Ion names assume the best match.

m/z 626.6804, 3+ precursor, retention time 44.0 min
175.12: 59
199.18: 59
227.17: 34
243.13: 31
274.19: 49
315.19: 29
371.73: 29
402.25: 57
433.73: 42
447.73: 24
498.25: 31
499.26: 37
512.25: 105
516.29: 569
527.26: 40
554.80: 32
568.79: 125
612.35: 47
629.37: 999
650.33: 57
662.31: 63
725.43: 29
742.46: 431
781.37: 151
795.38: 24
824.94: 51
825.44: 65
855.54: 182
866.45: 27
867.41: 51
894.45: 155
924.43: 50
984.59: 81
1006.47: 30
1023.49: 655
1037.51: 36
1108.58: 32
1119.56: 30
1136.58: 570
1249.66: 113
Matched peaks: 175.12 is y1; 274.19 is y2; 402.25 is y3; 516.29 is y4; 629.37 is y5; 315.19 is y5^2; 742.46 is y6; 371.73 is y6^2; 855.54 is y7; 984.59 is y8; 650.33 is b6; 781.37 is b7; 894.45 is b8; 447.73 is b8^2; 1023.49 is b9; 512.25 is b9^2; 1136.58 is b10; 568.79 is b10^2; 1249.66 is b11; 499.26 is y4-17; 612.35 is y5-17; 725.43 is y6-17; 1006.47 is b9-17; 1119.56 is b10-17; 866.45 is a8; 1108.58 is a10; 199.18 is internal-LI-28; 227.17 is internal-LI; 243.13 is internal-LE
Best candidate: GVLNHEMLELILNQVR
Confidence: 0.99
PTMs: none; Molecular formula: C82H140N24O24S; Calculated mass: 1877.0193 Da; Precursor error: +0.0 ppm; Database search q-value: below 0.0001; Source protein: Acetophenone carboxylase delta subunit (apc4, A0A0D8FXP2); Location: 166-181; Observed mass: 1877.019 Da

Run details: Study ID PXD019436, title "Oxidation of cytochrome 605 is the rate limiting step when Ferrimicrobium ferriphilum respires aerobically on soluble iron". Taxon: Ferrimicrobium acidiphilum DSM 19497. For digestion, trypsin was used. MS instrument: Orbitrap Fusion | fragmentation: HCD.